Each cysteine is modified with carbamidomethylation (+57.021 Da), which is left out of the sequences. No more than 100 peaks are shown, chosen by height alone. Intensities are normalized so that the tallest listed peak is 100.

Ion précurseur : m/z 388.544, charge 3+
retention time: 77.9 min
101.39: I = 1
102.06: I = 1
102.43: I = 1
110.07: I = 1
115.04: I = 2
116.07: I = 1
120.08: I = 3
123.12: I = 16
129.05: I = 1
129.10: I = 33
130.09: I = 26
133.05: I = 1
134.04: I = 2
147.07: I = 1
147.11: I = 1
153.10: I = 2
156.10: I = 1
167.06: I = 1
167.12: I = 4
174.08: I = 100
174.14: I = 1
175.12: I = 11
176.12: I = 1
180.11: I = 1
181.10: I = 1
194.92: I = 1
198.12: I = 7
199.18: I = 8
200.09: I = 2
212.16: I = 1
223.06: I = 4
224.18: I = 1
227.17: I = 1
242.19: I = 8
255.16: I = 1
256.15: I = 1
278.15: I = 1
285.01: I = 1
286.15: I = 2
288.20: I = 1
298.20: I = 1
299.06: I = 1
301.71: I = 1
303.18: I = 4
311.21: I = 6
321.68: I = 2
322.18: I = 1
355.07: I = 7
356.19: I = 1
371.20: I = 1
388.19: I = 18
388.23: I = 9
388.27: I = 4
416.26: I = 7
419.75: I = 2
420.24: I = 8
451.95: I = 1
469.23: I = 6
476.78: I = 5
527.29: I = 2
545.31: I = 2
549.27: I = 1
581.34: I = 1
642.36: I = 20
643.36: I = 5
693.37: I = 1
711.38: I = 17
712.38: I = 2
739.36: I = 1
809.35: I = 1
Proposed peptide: ILKS(ph)PEIQR 99%
PTMs: phosphorylation on S4 | Chemical formula: C48H87N14O17P | Monoisotopic mass: 1162.6111 Da | Bond coverage: 7 of 8 | From protein: Large ribosomal subunit protein uL4 (RPL4, P36578) | Position in protein: 292-300 | Measured neutral mass: 1162.610 Da
Labelled peaks:
mz,ion
642.36,y5
711.38,y6-H3PO4
175.12,y1
420.24,y7-H3PO4^2
199.18,a2
416.26,y3
469.23,y7^2
643.36,y5 iso1
476.78,y8-H3PO4^2
303.18,y2
527.29,y4-H2O
286.15,y2-NH3
712.38,y6-H3PO4 iso1
545.31,y4
321.68,y5^2
809.35,y6
356.19,y6-H3PO4^2
227.17,b2
322.18,y5^2 iso1
176.12,y1 iso1
102.06,immonium E

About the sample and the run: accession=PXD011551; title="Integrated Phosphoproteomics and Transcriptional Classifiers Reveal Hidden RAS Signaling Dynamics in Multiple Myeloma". Taxon: Homo sapiens. Proteins were subjected to digestion with trypsin. Fragmentation by HCD; spectra measured on Q Exactive Plus.